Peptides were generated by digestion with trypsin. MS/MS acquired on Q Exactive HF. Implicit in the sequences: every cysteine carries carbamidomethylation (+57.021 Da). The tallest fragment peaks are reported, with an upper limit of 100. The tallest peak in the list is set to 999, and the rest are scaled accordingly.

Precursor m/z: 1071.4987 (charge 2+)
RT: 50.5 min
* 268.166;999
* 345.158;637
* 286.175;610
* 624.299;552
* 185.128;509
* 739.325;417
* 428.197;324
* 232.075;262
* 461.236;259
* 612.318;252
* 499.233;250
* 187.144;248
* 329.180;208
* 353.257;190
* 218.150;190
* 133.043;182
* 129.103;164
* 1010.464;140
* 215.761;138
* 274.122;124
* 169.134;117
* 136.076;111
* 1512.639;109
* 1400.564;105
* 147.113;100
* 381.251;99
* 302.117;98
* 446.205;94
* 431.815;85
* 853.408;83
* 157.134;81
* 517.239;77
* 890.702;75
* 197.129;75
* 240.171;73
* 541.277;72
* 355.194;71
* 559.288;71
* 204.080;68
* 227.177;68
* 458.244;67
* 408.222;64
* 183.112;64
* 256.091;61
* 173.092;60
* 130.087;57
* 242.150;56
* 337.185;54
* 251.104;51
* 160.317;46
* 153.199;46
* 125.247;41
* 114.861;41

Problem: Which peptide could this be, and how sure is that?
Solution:
  LATICALCNDSALDYNEAK (prob. 0.99)

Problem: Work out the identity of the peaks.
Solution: {"147.113": "y1 +K", "218.150": "y2 +A", "461.236": "y4 +NE", "624.299": "y5 +Y", "739.325": "y6 +D", "1010.464": "y9 +SAL", "185.128": "b2 +LA", "286.175": "b3 +T", "559.288": "b5 +IC", "129.103": "y1-H2O", "130.087": "y1-NH3", "329.180": "y3-H2O", "268.166": "b3-H2O", "381.251": "b4-H2O", "541.277": "b5-H2O", "612.318": "b6-H2O", "157.134": "a2", "173.092": "AT internal", "204.080": "CA-CO internal", "232.075": "CA internal", "274.122": "IC internal", "345.158": "ICA internal", "446.205": "ATIC internal", "458.244": "ICAL internal", "133.043": "C(cam) immonium", "136.076": "Y immonium"}

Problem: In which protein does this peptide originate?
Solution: Sarcoplasmic/endoplasmic reticulum calcium ATPase 2 (Atp2a2, O55143), residues 413 to 431 (other genes whose proteins hold it: 1).

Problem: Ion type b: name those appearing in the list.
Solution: b2, b3 and b5.